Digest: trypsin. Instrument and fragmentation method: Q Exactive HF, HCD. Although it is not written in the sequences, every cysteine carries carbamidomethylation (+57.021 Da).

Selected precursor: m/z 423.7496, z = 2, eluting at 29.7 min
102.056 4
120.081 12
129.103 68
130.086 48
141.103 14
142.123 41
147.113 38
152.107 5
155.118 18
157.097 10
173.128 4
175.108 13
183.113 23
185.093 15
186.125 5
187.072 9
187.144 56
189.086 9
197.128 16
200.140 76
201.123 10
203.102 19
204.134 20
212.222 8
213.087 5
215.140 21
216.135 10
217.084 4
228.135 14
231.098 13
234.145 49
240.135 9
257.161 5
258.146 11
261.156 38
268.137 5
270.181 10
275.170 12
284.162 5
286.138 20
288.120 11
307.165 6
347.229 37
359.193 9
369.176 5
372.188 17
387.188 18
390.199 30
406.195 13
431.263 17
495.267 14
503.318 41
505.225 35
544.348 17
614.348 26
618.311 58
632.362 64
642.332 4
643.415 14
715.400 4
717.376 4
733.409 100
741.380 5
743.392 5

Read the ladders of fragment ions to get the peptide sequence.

The 2+ precursor ion, m/z 423.7496, has neutral mass 845.485 Da.

y ladder (C-terminus first), start = water + proton (19.018):
y1 147.113: +128.095 = K
y2 234.145: +87.032 = S
y3 347.229: +113.084 = L/I
y? 503.318: +156.089 = a gap, perhaps R, or G + V
y? 632.362: +129.044 = E
y? 733.409: +101.047 = T
The last y ion falls 113.08 short of MH+, which corresponds to L/I

Together the steps give LTE<gap 156.089>LSK, with each open stretch written as its mass. Read L as L or I.

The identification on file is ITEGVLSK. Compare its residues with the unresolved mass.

156.089 = GV (calculated 156.090)
Peptide mass: 845.486 Da (calculated).

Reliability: very strong, 99%
Marked peaks: 147.113 y1 +K; 234.145 y2 +S; 347.229 y3 +L; 503.318 y5 +GV; 632.362 y6 +E; 733.409 y7 +T; 215.140 b2 +IT; 129.103 y1-H2O; 130.086 y1-NH3; 216.135 y2-H2O; 614.348 y6-H2O; 715.400 y7-H2O; 197.128 b2-H2O; 187.144 a2; 270.181 GVL internal; 286.138 EGV internal; 288.120 TEG internal; 387.188 TEGV internal; 102.056 E immonium